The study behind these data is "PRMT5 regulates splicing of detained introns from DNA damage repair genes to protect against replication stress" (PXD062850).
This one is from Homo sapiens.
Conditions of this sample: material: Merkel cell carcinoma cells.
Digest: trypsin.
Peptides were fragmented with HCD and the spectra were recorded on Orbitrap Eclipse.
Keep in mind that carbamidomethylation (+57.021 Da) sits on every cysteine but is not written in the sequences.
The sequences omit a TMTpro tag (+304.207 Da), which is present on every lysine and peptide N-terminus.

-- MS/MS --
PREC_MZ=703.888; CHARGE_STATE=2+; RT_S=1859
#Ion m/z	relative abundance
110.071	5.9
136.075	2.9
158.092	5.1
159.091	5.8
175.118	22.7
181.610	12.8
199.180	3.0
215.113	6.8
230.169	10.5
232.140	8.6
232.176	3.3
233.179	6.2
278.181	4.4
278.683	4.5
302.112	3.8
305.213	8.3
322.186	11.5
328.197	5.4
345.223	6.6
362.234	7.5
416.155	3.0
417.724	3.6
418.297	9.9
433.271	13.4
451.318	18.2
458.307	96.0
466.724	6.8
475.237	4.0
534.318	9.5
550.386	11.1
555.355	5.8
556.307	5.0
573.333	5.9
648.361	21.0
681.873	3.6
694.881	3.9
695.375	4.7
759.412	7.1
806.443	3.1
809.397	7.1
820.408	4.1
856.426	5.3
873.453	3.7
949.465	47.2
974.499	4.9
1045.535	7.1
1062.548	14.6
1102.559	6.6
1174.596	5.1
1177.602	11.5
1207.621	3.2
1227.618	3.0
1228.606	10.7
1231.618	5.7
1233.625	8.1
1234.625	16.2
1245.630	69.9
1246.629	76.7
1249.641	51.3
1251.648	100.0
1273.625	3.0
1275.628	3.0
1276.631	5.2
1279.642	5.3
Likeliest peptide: GATNWDLIGR (near certain)
Formula: C56[13C]7H100N16[15N]2O18; Share of listed intensity explained: 38%; Bond coverage: 9 of 9; Source protein: Protein RCC2 (RCC2, Q9P258)
Marked peaks: y4 = 458.307, b6 = 949.465, y1 = 175.118, b4 = 648.361, b7 = 1062.548, b2 = 433.271, b3 = 534.318, y2 = 232.140, tag ion = 305.213, b1 = 362.234, y9 = 1045.535, y6 = 759.412, y2-17 = 215.113, y3 = 345.223, y5 = 573.333, imm W = 159.091, y3-17 = 328.197, y7-17 = 856.426, y1-17 = 158.092, y5-17 = 556.307, y8 = 974.499, parent-17^2+ = 695.375, parent-18^2+ = 694.881, y7 = 873.453, int(NWD) = 416.155